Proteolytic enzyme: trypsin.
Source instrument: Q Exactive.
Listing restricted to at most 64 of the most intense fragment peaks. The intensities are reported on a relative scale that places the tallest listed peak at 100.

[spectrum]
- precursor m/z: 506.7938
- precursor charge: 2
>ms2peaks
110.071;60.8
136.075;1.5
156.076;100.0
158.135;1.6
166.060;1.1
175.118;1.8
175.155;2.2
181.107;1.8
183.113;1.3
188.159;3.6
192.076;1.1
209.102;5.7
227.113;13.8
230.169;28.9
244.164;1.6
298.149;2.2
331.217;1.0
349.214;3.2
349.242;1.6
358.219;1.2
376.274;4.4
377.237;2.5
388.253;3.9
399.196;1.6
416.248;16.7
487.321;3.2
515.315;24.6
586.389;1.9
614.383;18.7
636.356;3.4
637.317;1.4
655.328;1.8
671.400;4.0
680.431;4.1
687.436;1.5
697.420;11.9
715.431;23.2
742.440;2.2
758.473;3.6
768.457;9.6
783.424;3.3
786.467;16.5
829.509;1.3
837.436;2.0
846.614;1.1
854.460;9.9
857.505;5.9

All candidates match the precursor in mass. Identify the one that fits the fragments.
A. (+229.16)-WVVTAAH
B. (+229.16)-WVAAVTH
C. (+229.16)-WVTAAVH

Candidate A. Matching b and y ions: 10 for A, 4 for B and 4 for C.

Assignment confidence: almost certain
Assignments: 156.076 y1 | 227.113 y2 | 298.149 y3 | 399.196 y4 | 416.248 b1 | 515.315 b2 | 614.383 b3 | 715.431 b4 | 786.467 b5 | 857.505 b6 | 209.102 y2-H2O | 697.420 b4-H2O | 768.457 b5-H2O | 388.253 a1 | 487.321 a2 | 586.389 a3 | 687.436 a4 | 758.473 a5 | 829.509 a6 | 110.071 H immonium | 230.169 whole tag